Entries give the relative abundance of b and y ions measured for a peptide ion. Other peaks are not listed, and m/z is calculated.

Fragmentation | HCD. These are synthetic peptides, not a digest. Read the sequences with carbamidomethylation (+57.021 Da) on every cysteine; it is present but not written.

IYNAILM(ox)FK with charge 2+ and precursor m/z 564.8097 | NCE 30
147.113:99 [y1]
277.155:461 [b2]
294.181:207 [y2]
391.198:225 [b3]
441.217:299 [y3]
462.235:143 [b4]
554.301:519 [y4]
575.319:30 [b5]
667.385:352 [y5]
738.422:399 [y6]
835.438:86 [b7]
852.465:999 [y7]
1015.528:328 [y8]

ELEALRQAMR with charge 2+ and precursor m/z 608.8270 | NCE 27
175.119:507 [y1]
243.134:469 [b2]
306.159:36 [y2]
372.177:40 [b3]
377.197:59 [y3]
423.242:502 [y7++]
487.764:424 [y8++]
505.255:124 [y4]
521.771:38 [b9++]
544.306:999 [y9++]
712.399:63 [b6]
911.495:55 [b8]
974.520:537 [y8]
1042.535:340 [b9]

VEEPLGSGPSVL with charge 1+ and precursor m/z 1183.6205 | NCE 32
229.118:268 [b2]
231.170:81 [y2]
318.202:31 [y3]
358.161:222 [b3]
415.255:465 [y4]
455.214:129 [b4]
472.277:255 [y5]
559.309:75 [y6]
568.298:125 [b5]
616.330:236 [y7]
625.319:152 [b6]
712.351:242 [b7]
729.414:52 [y8]
769.373:231 [b8]
826.467:999 [y9]
866.425:20 [b9]
953.457:52 [b10]
955.509:60 [y10]
1052.526:82 [b11]

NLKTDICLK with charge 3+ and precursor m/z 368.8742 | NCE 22
130.602:13 [y2++]
147.113:127 [y1]
210.617:80 [y3++]
228.134:28 [b2]
260.197:227 [y2]
267.159:60 [y4++]
286.656:15 [b5++]
343.198:19 [b6++]
375.197:60 [y6++]
420.228:999 [y3]
439.244:385 [y7++]
495.786:206 [y8++]
533.312:177 [y4]
572.304:115 [b5]
648.339:66 [y5]
685.388:18 [b6]
749.386:181 [y6]

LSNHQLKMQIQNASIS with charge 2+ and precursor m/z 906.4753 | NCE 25
452.225:70 [b4]
580.284:87 [b5]
619.305:69 [y6]
661.356:62 [b11++]
693.368:192 [b6]
718.377:268 [b12++]
749.396:60 [y13++]
753.896:763 [b13++]
797.412:838 [b14++]
806.417:83 [y14++]
821.463:95 [b7]
853.954:999 [b15++]
1080.562:140 [b9]
1193.646:169 [b10]
1321.704:190 [b11]

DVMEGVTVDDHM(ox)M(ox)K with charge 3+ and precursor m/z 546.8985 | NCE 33
147.113:291 [y1]
215.103:999 [b2]
289.625:15 [y4++]
294.148:81 [y2]
346.143:100 [b3]
347.138:52 [y5++]
404.652:78 [y6++]
441.184:130 [y3]
454.186:108 [y7++]
475.186:20 [b4]
504.710:524 [y8++]
554.244:106 [y9++]
578.242:226 [y4]
582.755:561 [y10++]
647.276:280 [y11++]
693.269:156 [y5]
712.796:296 [y12++]
732.323:17 [b7]
808.296:396 [y6]
907.365:225 [y7]
946.419:39 [b9]
1008.412:417 [y8]
1107.481:17 [y9]
1164.502:91 [y10]
1293.545:16 [y11]

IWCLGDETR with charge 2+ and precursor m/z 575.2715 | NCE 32
175.119:147 [y1]
276.167:158 [y2]
300.171:365 [b2]
405.209:178 [y3]
460.201:155 [b3]
518.729:46 [y8++]
520.236:49 [y4]
577.258:499 [y5]
690.342:525 [y6]
850.372:999 [y7]
1036.452:192 [y8]

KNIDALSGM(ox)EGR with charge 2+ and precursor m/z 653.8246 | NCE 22
175.119:54 [y1]
232.140:334 [y2]
243.145:187 [b2]
356.229:402 [b3]
471.256:880 [b4]
542.293:306 [b5]
565.240:407 [y5]
589.777:267 [y11++]
652.272:963 [y6]
655.377:478 [b6]
742.409:221 [b7]
765.356:499 [y7]
836.393:936 [y8]
951.420:555 [y9]
1064.504:506 [y10]
1075.509:196 [b10]
1178.547:999 [y11]

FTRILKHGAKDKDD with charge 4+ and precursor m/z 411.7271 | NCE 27
134.045:62 [y1]
203.116:9 [b3++]
249.072:30 [y2]
249.123:5 [b2]
259.658:6 [b4++]
295.807:45 [y8+++]
310.648:18 [y5++]
318.527:7 [b8+++]
342.207:8 [b9+++]
346.167:8 [y6++]
374.677:59 [y7++]
377.167:31 [y3]
380.247:9 [b6++]
384.905:31 [b10+++]
405.224:45 [b3]
423.247:9 [b11+++]
443.207:220 [y8++]
448.777:13 [b7++]
465.928:122 [y12+++]
477.288:15 [b8++]
492.194:73 [y4]
499.611:999 [y13+++]
504.288:56 [b13+++]
507.254:97 [y9++]
512.806:52 [b9++]
518.309:46 [b4]
563.796:23 [y10++]
576.854:7 [b10++]
620.289:38 [y5]
631.393:29 [b5]
634.367:8 [b11++]
691.326:20 [y6]
748.347:58 [y7]
759.488:35 [b6]
885.406:20 [y8]

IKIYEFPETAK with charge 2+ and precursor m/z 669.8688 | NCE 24
147.113:53 [y1]
218.150:38 [y2]
242.186:807 [b2]
319.198:66 [y3]
355.270:380 [b3]
448.240:12 [y4]
492.737:3 [y8++]
518.334:65 [b4]
545.293:218 [y5]
549.279:20 [y9++]
561.297:7 [b9++]
596.816:3 [b10++]
613.327:527 [y10++]
647.376:108 [b5]
692.361:283 [y6]
794.445:72 [b6]
821.404:214 [y7]
891.497:5 [b7]
984.467:682 [y8]
1020.540:26 [b8]
1097.551:999 [y9]
1121.588:20 [b9]
1192.625:28 [b10]
1225.646:11 [y10]

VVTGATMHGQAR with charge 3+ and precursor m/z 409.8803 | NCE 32
175.119:298 [y1]
199.144:260 [b2]
246.156:44 [y2]
284.651:300 [y5++]
350.171:172 [y6++]
400.695:322 [y7++]
431.236:519 [y4]
436.214:230 [y8++]
464.725:394 [y9++]
515.248:999 [y10++]
527.261:46 [b11++]
564.783:122 [y11++]
568.295:819 [y5]
699.336:315 [y6]
800.383:288 [y7]
854.419:47 [b9]
871.420:52 [y8]
928.442:93 [y9]